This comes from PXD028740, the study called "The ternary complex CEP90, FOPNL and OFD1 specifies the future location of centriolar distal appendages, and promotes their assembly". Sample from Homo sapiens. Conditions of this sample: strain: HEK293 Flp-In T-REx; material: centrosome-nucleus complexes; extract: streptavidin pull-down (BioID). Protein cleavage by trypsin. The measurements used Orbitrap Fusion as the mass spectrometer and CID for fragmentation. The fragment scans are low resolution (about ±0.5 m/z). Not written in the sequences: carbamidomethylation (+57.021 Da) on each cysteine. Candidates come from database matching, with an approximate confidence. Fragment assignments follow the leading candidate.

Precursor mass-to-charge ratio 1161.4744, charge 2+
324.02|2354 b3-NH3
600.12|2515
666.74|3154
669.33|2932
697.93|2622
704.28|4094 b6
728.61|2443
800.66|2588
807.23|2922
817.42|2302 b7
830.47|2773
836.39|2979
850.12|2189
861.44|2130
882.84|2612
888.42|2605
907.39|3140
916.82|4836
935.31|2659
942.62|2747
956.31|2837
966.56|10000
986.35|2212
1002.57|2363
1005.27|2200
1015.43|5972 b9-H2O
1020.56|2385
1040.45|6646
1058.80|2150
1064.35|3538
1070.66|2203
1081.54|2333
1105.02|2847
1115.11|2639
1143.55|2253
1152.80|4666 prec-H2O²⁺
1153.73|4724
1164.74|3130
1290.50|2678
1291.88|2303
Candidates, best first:
* QDPVTYISETDEEDDFMCK | 60%
* none of these | 40%